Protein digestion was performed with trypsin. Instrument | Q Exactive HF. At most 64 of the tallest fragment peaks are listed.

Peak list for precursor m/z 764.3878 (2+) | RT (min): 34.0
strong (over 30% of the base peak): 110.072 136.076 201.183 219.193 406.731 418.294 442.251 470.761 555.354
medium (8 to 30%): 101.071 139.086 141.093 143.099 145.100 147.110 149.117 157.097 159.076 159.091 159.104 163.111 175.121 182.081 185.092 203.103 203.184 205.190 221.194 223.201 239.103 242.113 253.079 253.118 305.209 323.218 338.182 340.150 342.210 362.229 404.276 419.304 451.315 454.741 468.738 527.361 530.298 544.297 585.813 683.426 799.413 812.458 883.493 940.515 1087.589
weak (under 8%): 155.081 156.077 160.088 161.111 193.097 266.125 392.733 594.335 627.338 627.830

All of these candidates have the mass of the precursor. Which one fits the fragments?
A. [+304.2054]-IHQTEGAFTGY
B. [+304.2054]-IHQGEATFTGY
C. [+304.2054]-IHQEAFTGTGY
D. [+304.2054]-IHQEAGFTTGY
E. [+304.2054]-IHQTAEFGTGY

D, namely [+304.2054]-IHQEAGFTTGY. Matched b and y ions stand at 6 for A, 8 for B, 9 for C, 12 for D and 6 for E.

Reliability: secure
Ion assignments: {"101.07": "imm Q", "110.07": "imm H", "136.08": "imm Y", "159.08": "int. TG", "182.08": "y1", "185.09": "int. TT-H2O", "203.10": "int. TT", "239.10": "y2", "266.13": "int. HQ", "340.15": "y3", "418.29": "b1", "442.25": "b5(2+)", "470.76": "b6(2+)", "527.36": "a2", "544.30": "b7(2+)", "555.35": "b2", "585.81": "b8-H2O(2+)", "812.46": "b4", "883.49": "b5", "940.52": "b6", "1087.59": "b7"}